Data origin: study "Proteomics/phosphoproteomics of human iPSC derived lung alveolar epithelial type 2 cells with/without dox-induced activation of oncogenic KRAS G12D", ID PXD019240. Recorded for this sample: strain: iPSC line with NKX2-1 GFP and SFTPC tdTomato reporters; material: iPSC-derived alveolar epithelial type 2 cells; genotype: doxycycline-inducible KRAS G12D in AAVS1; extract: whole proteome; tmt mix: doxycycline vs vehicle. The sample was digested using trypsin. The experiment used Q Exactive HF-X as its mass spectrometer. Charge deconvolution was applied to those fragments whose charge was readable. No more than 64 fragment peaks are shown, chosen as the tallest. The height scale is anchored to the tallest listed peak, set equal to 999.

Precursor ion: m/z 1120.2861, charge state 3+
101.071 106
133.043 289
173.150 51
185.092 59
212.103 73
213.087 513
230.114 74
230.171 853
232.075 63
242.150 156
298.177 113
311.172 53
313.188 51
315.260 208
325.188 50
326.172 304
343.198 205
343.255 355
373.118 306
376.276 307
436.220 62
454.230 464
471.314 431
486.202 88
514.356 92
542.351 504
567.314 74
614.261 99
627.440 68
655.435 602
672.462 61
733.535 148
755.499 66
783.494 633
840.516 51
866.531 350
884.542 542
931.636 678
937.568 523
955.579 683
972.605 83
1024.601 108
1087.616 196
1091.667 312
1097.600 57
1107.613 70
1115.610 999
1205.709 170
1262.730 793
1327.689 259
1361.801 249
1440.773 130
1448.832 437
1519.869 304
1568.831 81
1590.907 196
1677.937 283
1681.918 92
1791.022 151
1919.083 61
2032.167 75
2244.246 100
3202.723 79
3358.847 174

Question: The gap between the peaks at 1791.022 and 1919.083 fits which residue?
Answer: The residue matching the gap of 128.061 is glutamine (Q), residue mass 128.059.

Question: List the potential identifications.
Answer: [+229.1629]-IQALQTAC[+57.0215]PDLQLSAASVGNC[+57.0215]PTK[+229.1629]K[+229.1629] (prob. 99%)

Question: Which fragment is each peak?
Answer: immonium Q at 101.07; immonium C(cam) at 133.04; PD-CO internal at 185.09; QT-H2O internal at 212.10; PD internal at 213.09; QT internal at 230.11; intact tag at 230.17; AC[+57.0215] internal at 232.08; LQ internal at 242.15; QAL internal at 313.19; a1 at 315.26; LQT-H2O internal at 325.19; PDL internal at 326.17; LQT internal at 343.20; b1 at 343.26; C[+57.0215]PD internal at 373.12; y1 at 376.28; PDLQ internal at 454.23; b2 at 471.31; C[+57.0215]PDL internal at 486.20; a3 at 514.36; b3 at 542.35; PDLQL internal at 567.31; a4 at 627.44; b4 at 655.44; y2 at 733.54; a5 at 755.50; b5 at 783.49; b6-H2O at 866.53; b6 at 884.54; y4 at 931.64; b7-H2O at 937.57; b7 at 955.58; a8 at 1087.62; y5 at 1091.67; b8-H2O at 1097.60; b8 at 1115.61; y6 at 1205.71; y7 at 1262.73; b10 at 1327.69; y8 at 1361.80; b11 at 1440.77; y9 at 1448.83; y10 at 1519.87; b12 at 1568.83; y11 at 1590.91; y12 at 1677.94; b13 at 1681.92; y13 at 1791.02; y14 at 1919.08; y15 at 2032.17; y17 at 2244.25; precursor at 3358.85

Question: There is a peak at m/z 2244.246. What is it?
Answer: Assignment for m/z 2244.246: y17, i.e. the last 17 residues (PDLQLSAASVGNCPTKK), charge 1+.